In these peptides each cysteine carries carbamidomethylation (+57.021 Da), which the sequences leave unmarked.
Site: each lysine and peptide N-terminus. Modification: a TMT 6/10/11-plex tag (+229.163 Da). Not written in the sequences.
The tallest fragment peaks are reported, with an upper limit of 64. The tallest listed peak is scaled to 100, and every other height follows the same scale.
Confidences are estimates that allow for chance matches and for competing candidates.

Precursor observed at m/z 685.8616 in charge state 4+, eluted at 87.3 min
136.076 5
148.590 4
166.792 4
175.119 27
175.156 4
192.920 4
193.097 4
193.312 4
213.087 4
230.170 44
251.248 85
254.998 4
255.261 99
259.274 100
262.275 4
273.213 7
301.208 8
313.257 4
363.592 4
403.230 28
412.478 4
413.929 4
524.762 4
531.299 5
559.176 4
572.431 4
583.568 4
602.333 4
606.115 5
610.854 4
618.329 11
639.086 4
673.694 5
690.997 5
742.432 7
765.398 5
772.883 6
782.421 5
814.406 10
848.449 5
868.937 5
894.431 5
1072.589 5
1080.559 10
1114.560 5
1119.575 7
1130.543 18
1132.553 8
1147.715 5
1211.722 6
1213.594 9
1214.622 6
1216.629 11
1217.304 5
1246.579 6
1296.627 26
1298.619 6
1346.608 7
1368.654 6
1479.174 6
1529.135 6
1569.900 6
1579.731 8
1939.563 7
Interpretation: ATESFKDTDAPDEKDVER, 0.99
PTMs: only the fixed ones; Calculated monoisotopic mass: 2739.4172 Da; Mass error: +0.1 ppm; Matched intensity: 21%; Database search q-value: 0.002; From protein: Major vault protein (A0SXG1); Neutral mass: 2739.417 Da; Order not shown by the fragments: T2-E3, K6-A10, E13-D15, V16-E17
Fragment assignments:
175.12,y1
230.17,tag ion
273.21,a1
301.21,b1
403.23,y3
531.30,b3
618.33,b4
765.40,b5
868.94,b12²⁺
1119.58,y7
1216.63,y8

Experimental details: The sample comes from Mytilus galloprovincialis. Sample details: run type: fraction series; material: gills; mixed conditions: control, solvent control (acetone) and TDCPP 10 µg/L at 7 and 28 days; extract: high pH reversed-phase peptide fraction; fraction: fraction 2. Digest: trypsin. Analysis was carried out on LTQ Orbitrap Elite.